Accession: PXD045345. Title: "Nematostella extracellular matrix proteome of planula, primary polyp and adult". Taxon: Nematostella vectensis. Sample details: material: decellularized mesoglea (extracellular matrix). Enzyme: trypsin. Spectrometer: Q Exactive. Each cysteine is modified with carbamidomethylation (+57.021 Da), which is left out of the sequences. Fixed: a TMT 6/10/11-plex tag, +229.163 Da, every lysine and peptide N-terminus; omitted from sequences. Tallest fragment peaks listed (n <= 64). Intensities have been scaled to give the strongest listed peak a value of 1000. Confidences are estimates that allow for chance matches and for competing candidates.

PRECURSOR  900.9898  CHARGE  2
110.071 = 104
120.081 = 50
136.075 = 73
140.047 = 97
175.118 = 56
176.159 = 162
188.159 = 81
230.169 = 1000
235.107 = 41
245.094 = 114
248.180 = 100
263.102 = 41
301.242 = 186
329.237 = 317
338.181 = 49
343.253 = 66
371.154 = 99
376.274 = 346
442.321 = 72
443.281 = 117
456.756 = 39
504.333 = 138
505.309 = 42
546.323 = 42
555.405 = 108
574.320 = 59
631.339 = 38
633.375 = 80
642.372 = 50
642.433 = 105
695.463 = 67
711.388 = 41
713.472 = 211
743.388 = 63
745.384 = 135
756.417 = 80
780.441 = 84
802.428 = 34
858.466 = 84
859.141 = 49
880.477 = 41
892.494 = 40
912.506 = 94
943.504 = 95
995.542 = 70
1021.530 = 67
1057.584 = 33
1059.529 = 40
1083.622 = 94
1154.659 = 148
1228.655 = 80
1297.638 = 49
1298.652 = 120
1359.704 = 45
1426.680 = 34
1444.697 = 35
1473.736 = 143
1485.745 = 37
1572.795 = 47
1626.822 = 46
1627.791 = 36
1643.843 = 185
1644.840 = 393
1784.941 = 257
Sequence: VNMGNIYFEQK
Confidence: 99%
Competing matches: -
Molecular formula: C76[13C]8H131N17[15N]2O22S | Matched intensity: 43% | Backbone bonds with an ion: 10 of 10 | From protein: Intraflagellar transport protein 88 homolog (NEMVEDRAFT_v1g1996, A7T8G7) | Protein positions: 147-157 | Organism: Nematostella vectensis | Neutral mass: 1799.965 Da
Ions assigned: F immonium at 120.081 | Y immonium at 136.075 | tag ion at 230.169 | a1 at 301.242 | b1 at 329.237 | y1 at 376.274 | b2 at 443.281 | y2 at 504.333 | a3 at 546.323 | b3 at 574.320 | b4 at 631.339 | y3 at 633.375 | b5 at 745.384 | y4 at 780.441 | b6 at 858.466 | y5 at 943.504 | b7 at 1021.530 | b9 at 1297.638